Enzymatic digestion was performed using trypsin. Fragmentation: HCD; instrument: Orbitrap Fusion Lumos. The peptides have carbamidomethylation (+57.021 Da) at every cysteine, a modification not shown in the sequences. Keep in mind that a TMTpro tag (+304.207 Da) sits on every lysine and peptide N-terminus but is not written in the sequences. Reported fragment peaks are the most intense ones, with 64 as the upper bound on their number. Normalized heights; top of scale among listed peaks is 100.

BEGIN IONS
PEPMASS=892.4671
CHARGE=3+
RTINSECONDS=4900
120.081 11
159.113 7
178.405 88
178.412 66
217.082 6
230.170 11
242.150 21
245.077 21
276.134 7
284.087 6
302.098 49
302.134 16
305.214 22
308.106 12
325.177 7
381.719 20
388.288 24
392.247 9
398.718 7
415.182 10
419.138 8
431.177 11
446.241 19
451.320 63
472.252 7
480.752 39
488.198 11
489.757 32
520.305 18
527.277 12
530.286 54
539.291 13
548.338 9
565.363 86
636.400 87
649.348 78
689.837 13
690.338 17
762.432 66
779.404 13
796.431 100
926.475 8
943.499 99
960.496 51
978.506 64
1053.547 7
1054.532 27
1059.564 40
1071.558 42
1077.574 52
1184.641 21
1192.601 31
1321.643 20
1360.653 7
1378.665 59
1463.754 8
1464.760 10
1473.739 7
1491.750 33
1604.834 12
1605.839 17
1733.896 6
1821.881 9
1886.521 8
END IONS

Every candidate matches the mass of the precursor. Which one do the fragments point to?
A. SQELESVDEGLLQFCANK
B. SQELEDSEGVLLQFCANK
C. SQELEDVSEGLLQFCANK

Best fit: A
Number of matched b and y ions: 20 for A, 16 for B and 18 for C.

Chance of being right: 0.99
Assignments: immonium F (120.081), internal ES (217.082), internal LQ (242.150), internal DE (245.077), internal QF (276.134), internal DEG-H2O (284.087), internal DEG (302.098), internal SVD (302.134), cleaved tag (305.214), internal FC (308.106), b1 (392.247), y4++ (398.718), internal DEGL (415.182), internal ESVD (431.177), y1 (451.320), y5++ (472.252), b2 (520.305), y2-NH3 (548.338), y2 (565.363), y3 (636.400), b3 (649.348), b4 (762.432), y4-NH3 (779.404), y4 (796.431), y5-NH3 (926.475), y5 (943.499), b6-H2O (960.496), b6 (978.506), y6-NH3 (1054.532), b7-H2O (1059.564), y6 (1071.558), b7 (1077.574), y7 (1184.641), b8 (1192.601), b9 (1321.643), b10-H2O (1360.653), b10 (1378.665), a11 (1463.754), a11 iso1 (1464.760), b11-H2O (1473.739), b11 (1491.750), b12 (1604.834), b12 iso1 (1605.839)